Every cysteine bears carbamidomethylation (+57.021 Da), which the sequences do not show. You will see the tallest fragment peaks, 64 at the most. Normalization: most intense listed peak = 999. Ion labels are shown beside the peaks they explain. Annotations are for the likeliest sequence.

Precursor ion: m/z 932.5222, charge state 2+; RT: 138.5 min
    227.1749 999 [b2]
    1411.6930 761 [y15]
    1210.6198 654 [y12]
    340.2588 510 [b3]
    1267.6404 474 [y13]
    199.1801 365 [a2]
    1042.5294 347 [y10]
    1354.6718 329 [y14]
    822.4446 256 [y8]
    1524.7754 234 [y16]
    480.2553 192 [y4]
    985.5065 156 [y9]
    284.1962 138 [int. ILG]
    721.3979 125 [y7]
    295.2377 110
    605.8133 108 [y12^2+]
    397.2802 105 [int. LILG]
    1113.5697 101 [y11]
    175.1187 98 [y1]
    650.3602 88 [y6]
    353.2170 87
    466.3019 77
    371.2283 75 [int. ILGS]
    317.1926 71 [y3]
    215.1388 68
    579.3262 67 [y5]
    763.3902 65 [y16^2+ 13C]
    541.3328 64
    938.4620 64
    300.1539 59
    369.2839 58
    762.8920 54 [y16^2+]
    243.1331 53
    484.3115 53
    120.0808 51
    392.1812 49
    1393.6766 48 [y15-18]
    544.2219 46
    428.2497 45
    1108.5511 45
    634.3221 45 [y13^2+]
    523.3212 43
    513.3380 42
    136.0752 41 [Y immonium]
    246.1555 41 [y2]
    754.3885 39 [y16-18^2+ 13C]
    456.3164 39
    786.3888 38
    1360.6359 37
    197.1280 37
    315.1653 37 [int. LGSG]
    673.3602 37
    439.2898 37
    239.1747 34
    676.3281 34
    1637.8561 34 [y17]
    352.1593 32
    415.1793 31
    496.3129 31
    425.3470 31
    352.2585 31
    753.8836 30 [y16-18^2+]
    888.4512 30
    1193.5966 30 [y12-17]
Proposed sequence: LLILGSGPAGYTAAVYAAR
Reliability: confident
PTMs: none
Intensity explained: 82%
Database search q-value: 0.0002
Order not fixed by the main ion series: none

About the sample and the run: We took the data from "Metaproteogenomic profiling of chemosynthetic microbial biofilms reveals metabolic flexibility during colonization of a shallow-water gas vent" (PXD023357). Proteins were subjected to digestion with trypsin.